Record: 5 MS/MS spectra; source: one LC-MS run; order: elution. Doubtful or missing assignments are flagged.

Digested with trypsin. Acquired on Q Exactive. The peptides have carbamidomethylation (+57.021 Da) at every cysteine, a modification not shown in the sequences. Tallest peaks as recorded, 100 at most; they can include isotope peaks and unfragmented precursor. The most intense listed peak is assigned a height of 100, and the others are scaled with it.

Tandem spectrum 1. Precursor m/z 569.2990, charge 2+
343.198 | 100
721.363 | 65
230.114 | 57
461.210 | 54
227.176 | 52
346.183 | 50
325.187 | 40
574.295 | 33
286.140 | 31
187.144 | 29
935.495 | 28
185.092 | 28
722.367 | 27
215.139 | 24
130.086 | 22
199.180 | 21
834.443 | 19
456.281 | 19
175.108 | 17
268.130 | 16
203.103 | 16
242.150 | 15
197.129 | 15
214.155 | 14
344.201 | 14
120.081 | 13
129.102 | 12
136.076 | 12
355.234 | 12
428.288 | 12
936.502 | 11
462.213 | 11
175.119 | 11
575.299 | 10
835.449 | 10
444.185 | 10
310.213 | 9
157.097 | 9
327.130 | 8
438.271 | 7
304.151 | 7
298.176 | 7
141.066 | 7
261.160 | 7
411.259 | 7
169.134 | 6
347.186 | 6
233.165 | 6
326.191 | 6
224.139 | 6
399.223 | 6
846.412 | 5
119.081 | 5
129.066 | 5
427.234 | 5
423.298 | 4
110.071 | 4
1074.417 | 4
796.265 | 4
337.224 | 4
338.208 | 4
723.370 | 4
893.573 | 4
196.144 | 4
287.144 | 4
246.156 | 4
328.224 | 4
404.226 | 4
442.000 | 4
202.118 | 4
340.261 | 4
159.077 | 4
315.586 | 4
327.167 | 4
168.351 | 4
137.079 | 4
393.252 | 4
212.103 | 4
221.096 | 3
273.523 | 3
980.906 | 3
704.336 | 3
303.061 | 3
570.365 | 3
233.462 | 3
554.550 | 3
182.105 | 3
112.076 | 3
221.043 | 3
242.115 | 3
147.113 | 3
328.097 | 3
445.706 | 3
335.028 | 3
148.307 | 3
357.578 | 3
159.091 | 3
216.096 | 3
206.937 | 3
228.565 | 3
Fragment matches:
120.08: imm F
175.11: a2
175.12: y1
185.09: b2-H2O
203.10: b2
286.14: b3-H2O
287.14: b3-H2O M+1
304.15: b3
346.18: y3
347.19: y3 M+1
399.22: b4-H2O
444.19: y4-NH3
461.21: y4
462.21: y4 M+1
574.30: y5
575.30: y5 M+1
704.34: y6-NH3
721.36: y6
722.37: y6 M+1
723.37: y6 M+2
834.44: y7
835.45: y7 M+1
935.50: y8
936.50: y8 M+1
Proposed peptide: TTTIFLN(deam)GNR - near certain, 99%
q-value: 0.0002

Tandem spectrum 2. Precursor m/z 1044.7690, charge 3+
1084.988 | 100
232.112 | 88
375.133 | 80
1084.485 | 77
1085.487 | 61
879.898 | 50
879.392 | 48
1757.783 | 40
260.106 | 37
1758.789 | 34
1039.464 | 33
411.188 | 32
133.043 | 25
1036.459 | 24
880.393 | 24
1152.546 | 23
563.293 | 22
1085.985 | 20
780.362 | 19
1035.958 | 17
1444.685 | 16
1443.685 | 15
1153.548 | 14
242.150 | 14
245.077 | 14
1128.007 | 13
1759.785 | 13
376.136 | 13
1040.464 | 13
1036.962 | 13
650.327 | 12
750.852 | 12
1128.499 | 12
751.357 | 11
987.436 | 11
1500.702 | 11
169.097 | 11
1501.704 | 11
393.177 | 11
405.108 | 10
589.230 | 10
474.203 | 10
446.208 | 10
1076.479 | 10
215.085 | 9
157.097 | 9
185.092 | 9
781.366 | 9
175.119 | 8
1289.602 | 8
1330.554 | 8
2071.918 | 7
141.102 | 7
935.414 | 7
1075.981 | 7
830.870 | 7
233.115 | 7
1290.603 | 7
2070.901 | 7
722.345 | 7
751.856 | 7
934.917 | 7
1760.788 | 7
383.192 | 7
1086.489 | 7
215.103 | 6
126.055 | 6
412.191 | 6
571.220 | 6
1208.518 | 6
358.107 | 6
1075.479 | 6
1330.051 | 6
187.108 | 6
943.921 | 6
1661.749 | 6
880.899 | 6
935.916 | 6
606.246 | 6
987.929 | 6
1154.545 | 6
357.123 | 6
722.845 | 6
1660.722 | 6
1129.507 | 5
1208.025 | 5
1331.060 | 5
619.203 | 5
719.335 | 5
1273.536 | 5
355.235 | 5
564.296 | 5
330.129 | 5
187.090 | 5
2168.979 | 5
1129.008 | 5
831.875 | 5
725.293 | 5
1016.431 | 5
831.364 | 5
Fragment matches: -
Proposed peptide: none found

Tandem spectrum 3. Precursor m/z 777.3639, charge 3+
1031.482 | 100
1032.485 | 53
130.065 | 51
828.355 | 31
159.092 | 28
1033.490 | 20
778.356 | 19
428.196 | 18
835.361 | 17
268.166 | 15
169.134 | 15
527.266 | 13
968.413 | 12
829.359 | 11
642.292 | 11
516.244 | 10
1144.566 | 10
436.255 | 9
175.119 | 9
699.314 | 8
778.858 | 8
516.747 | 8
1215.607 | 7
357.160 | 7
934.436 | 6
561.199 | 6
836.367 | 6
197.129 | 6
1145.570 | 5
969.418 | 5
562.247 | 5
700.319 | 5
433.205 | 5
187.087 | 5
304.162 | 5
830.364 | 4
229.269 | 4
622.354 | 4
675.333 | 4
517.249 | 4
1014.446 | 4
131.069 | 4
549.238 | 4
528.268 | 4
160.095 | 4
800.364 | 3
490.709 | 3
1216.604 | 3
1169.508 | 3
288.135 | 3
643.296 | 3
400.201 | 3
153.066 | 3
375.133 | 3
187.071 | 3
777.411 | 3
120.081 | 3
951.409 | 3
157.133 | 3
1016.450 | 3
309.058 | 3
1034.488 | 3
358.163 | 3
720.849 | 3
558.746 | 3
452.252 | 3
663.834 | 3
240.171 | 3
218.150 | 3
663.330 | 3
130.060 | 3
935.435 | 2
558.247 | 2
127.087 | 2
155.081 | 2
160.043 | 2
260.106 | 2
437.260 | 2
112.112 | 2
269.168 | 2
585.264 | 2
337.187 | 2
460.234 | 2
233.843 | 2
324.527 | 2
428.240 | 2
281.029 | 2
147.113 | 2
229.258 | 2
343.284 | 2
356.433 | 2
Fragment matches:
112.11: a1
159.09: imm W
160.10: imm W M+1
169.13: int PV-CO
175.12: y1
187.07: int GE
197.13: int PV
240.17: a2
260.11: int CV
268.17: b2
269.17: b2 M+1
288.14: int WT
304.16: y2
357.16: int PVC
358.16: int PVC M+1
375.13: int CVD
400.20: a3
428.20: b3
433.21: y3
516.24: y8(2+)
516.75: y8(2+) M+1
517.25: y8(2+) M+2
527.27: b4
528.27: b4 M+1
562.25: y4
642.29: b5
643.30: b5 M+1
675.33: y5
699.31: b6
700.32: b6 M+1
800.36: a7
828.36: b7
829.36: b7 M+1
830.36: b7 M+2
835.36: y6
836.37: y6 M+1
934.44: y7
935.44: y7 M+1
1014.45: b8
1031.48: y8
1032.49: y8 M+1
1033.49: y8 M+2
1034.49: y8 M+3
1144.57: y9
1145.57: y9 M+1
1215.61: y10
1216.60: y10 M+1
Proposed peptide: (+26)-IQCVDGEWTALPVCIEEER - very likely, 90%
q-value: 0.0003

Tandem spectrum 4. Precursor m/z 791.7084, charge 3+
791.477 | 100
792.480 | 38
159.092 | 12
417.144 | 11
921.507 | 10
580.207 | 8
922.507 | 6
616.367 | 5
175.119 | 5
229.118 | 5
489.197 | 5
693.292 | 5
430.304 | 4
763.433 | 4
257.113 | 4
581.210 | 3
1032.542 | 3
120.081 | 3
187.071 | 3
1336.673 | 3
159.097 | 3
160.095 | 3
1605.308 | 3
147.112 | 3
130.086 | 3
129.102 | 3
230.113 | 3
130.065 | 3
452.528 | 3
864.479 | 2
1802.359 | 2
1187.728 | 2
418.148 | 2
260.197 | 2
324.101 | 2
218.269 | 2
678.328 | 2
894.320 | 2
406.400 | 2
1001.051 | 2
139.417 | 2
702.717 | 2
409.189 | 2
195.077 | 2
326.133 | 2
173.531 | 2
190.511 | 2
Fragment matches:
120.08: imm F
129.10: y1-H2O
130.09: y1-NH3
147.11: y1
159.09: imm W
160.10: imm W M+1
187.07: int GE
229.12: a2
230.11: int TQ
257.11: b2
260.20: y2
324.10: int CY
417.14: b3
418.15: b3 M+1
430.30: y4
580.21: b4
581.21: b4 M+1
616.37: y6
693.29: b5
763.43: y7
864.48: y8
921.51: y9
922.51: y9 M+1
1032.54: y10-NH3
1336.67: y13
Proposed peptide: (+26)-TECYITGWGETQGTFGEGLLK - very likely, 90%
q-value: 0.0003

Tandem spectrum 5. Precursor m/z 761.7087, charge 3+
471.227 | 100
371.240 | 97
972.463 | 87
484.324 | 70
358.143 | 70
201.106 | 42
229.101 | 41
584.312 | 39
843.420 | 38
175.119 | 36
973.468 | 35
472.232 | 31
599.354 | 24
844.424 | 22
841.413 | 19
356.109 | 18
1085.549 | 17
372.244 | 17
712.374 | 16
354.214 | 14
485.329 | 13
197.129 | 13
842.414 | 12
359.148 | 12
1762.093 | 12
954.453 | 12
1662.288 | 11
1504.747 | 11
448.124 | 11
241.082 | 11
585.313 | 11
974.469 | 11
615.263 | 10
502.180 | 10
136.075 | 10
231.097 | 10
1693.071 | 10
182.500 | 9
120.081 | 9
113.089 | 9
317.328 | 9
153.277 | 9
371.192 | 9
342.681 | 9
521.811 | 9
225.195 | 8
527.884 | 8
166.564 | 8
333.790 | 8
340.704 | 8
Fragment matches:
175.12: y1
197.13: int PV
201.11: a2
229.10: b2
354.21: y3-NH3
358.14: b3
359.15: b3 M+1
371.19: int LQE
371.24: y3
372.24: y3 M+1
471.23: b4
472.23: b4 M+1
484.32: y4
485.33: y4 M+1
502.18: int QEED
584.31: b5
585.31: b5 M+1
599.35: y5
712.37: b6
841.41: b7
842.41: b7 M+1
843.42: y7
844.42: y7 M+1
954.45: y8-H2O
972.46: y8
973.47: y8 M+1
974.47: y8 M+2
1085.55: y9
Proposed peptide: (+26)-AMELLQEEDLIEEDDIPVR - very likely, 90%
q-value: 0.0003